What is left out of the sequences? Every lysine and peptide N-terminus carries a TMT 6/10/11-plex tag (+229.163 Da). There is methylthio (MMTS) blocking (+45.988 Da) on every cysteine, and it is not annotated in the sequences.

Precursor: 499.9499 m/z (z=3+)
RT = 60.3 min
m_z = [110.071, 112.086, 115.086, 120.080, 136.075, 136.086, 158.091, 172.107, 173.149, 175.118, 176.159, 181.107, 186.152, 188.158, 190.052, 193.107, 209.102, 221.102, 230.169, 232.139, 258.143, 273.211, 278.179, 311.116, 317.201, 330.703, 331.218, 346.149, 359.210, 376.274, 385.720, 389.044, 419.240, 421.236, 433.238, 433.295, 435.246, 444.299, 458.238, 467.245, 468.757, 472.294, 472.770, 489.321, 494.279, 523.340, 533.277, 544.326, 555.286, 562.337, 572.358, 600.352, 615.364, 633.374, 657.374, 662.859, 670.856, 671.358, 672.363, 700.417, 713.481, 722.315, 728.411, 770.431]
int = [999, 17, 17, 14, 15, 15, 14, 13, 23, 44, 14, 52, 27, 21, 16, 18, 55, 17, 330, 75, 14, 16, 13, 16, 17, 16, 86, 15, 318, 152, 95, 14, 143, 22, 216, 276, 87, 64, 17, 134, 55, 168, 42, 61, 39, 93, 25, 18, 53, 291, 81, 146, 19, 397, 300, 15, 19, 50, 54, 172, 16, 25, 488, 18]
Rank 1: ELQGAHAEGK, 0.99
Calculated monoisotopic mass: 1496.8353 Da
Mass error: -4.9 ppm
Share of listed intensity explained: 79%
Cleavages seen: 9 of 9
Precursor neutral mass: 1496.828 Da
Fragment ions:
376.274 y1
433.295 y2
562.337 y3
633.374 y4
770.431 y5
385.720 y5^2
421.236 y6^2
359.210 b1
472.294 b2
600.352 b3
657.374 b4
728.411 b5
433.238 b6^2
468.757 b7^2
533.277 b8^2
544.326 y3-H2O
615.364 y4-H2O
331.218 a1
444.299 a2
572.358 a3
700.417 a5
494.279 p-NH3^3
181.107 internal-AH-CO
209.102 internal-AH
110.071 imm(H)
230.169 intact tag

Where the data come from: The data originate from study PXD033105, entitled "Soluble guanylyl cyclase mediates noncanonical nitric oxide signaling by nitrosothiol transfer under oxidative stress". The study's record names Mus musculus and Rattus norvegicus. Peptides were produced with trypsin as the protease. The experiment used Q Exactive HF as its mass spectrometer.